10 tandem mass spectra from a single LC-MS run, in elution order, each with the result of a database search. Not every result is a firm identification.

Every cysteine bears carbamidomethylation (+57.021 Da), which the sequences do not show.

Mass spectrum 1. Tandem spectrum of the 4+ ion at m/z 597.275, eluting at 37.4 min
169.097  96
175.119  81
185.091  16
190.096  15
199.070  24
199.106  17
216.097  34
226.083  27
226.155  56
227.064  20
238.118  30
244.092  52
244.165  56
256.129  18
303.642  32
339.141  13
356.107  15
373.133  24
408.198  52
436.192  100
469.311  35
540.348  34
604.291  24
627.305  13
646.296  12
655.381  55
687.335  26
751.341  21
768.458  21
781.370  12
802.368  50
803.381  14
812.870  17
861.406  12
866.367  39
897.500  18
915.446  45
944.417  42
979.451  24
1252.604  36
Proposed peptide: ASPAPGSGHPEGPGAHLDM[Oxidation]NSLDR
Reliability: strong
Other possibilities: n/a
PTMs: oxidation on M19
Protein's organism: Homo sapiens
Peak annotations:
y1 175.119
y6 751.341
y7 866.367
y8 979.451
y15++ 812.870
b3 256.129
y7-CH4SO 802.368
y8-CH4SO 915.446
y18-H2O++ 944.417
b3-H2O 238.118
internal GSGH 339.141
internal PGSGH 436.192

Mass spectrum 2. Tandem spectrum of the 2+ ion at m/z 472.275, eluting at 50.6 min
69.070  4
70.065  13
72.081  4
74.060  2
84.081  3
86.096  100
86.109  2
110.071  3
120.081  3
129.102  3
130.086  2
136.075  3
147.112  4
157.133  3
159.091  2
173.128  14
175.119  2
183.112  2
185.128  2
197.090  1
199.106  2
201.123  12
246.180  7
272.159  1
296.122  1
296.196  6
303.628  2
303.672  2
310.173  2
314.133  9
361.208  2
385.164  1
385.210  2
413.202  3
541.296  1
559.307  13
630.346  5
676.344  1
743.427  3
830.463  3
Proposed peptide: ISLAPTDVK
Reliability: very strong
Other possibilities: n/a
PTMs: none
Protein's organism: Homo sapiens
Peak annotations:
y1 147.112
y2 246.180
y3 361.208
y5 559.307
y6 630.346
y7 743.427
y8 830.463
b2 201.123
y1-H2O 129.102
y1-NH3 130.086
y5-H2O 541.296
b2-H2O 183.112
b3-H2O 296.196
a2 173.128
internal LA-CO 157.133
internal LA 185.128
internal PT 199.106
internal SLA 272.159
internal PTD-H2O 296.122
internal PTD 314.133
internal PTDV 413.202
Imm-P 70.065
Imm-V 72.081
Imm-T 74.060
Imm-K-NH3 84.081
Imm-L/I 86.096

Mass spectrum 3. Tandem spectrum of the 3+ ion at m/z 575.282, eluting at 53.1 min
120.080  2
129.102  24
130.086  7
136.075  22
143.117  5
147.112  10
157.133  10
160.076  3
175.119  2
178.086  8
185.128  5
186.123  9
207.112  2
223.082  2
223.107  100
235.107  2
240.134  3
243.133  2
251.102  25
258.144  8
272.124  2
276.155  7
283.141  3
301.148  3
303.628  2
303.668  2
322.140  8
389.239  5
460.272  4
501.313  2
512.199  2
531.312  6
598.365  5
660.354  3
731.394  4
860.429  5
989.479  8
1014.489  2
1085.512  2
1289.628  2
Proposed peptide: SYALDGKEEAEAALEK
Reliability: very strong
Other possibilities: n/a
PTMs: none
Protein's organism: Homo sapiens
Peak annotations:
y1 147.112
y2 276.155
y3 389.239
y4 460.272
y5 531.312
y6 660.354
y7 731.394
y8 860.429
y9 989.479
y12 1289.628
b2 251.102
b3 322.140
y1-H2O 129.102
y1-NH3 130.086
y2-H2O 258.144
a2 223.107
internal AL-CO 157.133
internal AL 185.128
internal GK 186.123
internal YA-CO 207.112
internal YA 235.107
internal LE 243.133
internal AEA 272.124
internal DGK 301.148
Imm-Y 136.075

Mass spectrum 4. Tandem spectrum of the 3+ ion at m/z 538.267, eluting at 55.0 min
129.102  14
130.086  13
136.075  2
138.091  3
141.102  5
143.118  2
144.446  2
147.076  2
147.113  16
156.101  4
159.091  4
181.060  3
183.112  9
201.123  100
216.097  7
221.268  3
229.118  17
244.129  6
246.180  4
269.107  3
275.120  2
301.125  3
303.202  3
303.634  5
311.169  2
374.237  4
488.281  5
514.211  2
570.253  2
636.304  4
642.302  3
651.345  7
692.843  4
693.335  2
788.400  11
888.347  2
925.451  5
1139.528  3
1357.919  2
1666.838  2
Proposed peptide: DLLSQMHHYNAGVK
Reliability: very strong
Other possibilities: n/a
PTMs: none
Protein's organism: Homo sapiens
Peak annotations:
y1 147.113
y2 246.180
y3 303.202
y4 374.237
y5 488.281
y6 651.345
y7 788.400
y8 925.451
y11++ 636.304
y12++ 692.843
b2 229.118
y1-H2O 129.102
y1-NH3 130.086
a2 201.123
internal SQ 216.097
internal MH 269.107
Imm-Y 136.075

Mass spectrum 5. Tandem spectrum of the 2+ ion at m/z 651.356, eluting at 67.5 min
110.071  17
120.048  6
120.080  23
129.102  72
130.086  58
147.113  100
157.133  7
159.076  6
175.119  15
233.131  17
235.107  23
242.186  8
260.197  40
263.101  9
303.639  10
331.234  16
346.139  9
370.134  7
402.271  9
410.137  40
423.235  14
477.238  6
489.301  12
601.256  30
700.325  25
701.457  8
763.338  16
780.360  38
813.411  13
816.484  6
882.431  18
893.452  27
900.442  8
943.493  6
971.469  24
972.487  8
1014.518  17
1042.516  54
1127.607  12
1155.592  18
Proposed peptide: DRDVDVLSAALK
Reliability: very strong
Other possibilities: n/a
PTMs: none
Protein's organism: Homo sapiens
Peak annotations:
y1 147.113
y2 260.197
y3 331.234
y4 402.271
y5 489.301
y7 701.457
y8 816.484
b5 601.256
b6 700.325
b7 813.411
b8 900.442
b9 971.469
b10 1042.516
b11 1155.592
y1-H2O 129.102
y1-NH3 130.086
y2-H2O 242.186
b3-NH3 370.134
b8-H2O 882.431
b9-H2O++ 477.238
a10 1014.518
a11 1127.607
internal SA 159.076
Apparently also in the isolation window: DFM[Oxidation]IQGGDFTR (2+, m/z 651.79): y1 175.119, b2 263.101, b3 410.137, y3 423.235, y7 780.360, y8 893.452

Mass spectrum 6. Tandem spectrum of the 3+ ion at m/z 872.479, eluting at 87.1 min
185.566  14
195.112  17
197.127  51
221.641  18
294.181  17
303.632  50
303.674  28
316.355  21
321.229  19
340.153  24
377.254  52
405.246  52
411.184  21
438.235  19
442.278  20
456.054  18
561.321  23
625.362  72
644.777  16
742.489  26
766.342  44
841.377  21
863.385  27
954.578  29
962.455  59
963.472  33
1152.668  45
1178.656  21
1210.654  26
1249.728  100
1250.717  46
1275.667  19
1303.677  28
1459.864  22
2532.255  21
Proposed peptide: VPPPPETPM[Oxidation]PPPLPPTPDQVIVRK
Reliability: strong
Other possibilities: n/a
PTMs: oxidation on M9
Protein's organism: Homo sapiens
Peak annotations:
y6 742.489
y8 954.578
y10 1152.668
y11 1249.728
y11++ 625.362
y13 1459.864
b2 197.127
b3 294.181
b9 962.455
internal PPPL 405.246
internal PTPD 411.184

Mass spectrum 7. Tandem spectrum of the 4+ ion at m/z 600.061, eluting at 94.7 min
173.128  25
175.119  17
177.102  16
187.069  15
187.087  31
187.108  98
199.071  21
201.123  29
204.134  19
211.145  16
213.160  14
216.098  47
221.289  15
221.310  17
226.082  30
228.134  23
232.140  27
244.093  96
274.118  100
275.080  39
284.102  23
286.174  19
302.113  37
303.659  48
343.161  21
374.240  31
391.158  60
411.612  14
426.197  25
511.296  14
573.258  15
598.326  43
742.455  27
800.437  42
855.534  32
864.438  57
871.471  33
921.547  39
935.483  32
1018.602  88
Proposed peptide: NEFVSLINCSSQPPLISHGIGK
Reliability: strong
Other possibilities: n/a
PTMs: only the fixed ones
Protein's organism: Homo sapiens
Peak annotations:
y2 204.134
y4 374.240
y5 511.296
y6 598.326
y9 921.547
y10 1018.602
b2 244.093
b3 391.158
y2-NH3 187.108
b2-H2O 226.082
a2 216.098
internal SL-CO 173.128
internal SL 201.123
internal PL 211.145
internal IN 228.134
internal NC 275.080

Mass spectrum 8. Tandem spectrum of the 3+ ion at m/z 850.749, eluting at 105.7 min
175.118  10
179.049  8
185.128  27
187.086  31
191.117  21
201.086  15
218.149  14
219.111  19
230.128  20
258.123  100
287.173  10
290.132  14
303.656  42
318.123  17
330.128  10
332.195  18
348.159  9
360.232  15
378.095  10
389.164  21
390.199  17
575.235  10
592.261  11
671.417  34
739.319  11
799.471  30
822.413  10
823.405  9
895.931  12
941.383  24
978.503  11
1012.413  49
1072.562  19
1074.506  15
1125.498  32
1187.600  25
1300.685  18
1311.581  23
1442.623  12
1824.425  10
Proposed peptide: LAFAEEVM[Oxidation]DDILDSADQPLTGRK
Reliability: very strong
Other possibilities: n/a
PTMs: oxidation on M8
Protein's organism: Homo sapiens
Peak annotations:
y3 360.232
y6 671.417
y7 799.471
y10 1072.562
y11 1187.600
y12 1300.685
y15++ 822.413
y16++ 895.931
y19++ 1074.506
b2 185.128
b3 332.195
internal AEE 330.128
internal M[Oxidation]DD 378.095

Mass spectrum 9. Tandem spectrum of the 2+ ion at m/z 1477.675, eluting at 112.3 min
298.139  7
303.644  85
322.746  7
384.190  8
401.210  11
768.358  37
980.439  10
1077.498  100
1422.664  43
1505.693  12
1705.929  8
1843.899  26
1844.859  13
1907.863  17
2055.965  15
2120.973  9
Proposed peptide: YLGDASVEPDPLQM[Oxidation]PTFPPDYGFPER
Reliability: weak
Other possibilities: n/a
Peak annotations:
y3 401.210
y6 768.358
y8 980.439
y9 1077.498
y12 1422.664
y16 1907.863
y3-NH3 384.190
y13-CH4SO 1505.693
y18-CH4SO 2055.965

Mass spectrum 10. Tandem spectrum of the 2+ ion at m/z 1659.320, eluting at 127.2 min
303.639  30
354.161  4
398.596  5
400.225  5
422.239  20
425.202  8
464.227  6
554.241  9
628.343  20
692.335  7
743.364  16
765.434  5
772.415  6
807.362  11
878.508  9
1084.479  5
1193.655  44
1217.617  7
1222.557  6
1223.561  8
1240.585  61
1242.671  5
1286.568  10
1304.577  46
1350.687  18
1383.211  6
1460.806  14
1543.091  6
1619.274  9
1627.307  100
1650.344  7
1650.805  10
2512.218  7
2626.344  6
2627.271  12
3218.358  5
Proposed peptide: [Gln->pyro-Glu]-QLEAEPGLPPVQPVFITVDPERDDVEAM[Oxidation]AR
Reliability: weak
Other possibilities: n/a
Peak annotations:
y4 464.227
y6 692.335
y7 807.362
y11 1304.577
b3 354.161
b4 425.202
b5 554.241
y4-CH4SO 400.225
y7-CH4SO 743.364
y11-H2O 1286.568
y22-NH3++ 1240.585
precursor-CH4SO++ 1627.307
precursor-NH3++ 1650.805
internal PPVQ 422.239

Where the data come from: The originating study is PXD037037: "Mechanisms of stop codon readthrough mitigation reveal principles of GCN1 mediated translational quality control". Organisms in this study: Caenorhabditis elegans and Homo sapiens. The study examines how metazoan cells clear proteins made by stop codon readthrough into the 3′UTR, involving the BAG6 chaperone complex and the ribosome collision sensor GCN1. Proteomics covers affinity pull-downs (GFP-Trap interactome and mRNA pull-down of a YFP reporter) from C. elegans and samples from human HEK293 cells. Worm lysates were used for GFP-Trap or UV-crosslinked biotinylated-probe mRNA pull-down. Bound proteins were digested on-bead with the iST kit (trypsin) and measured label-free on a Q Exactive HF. Peptides were produced with trypsin as the protease. MS/MS on Q Exactive HF, fragmentation by HCD.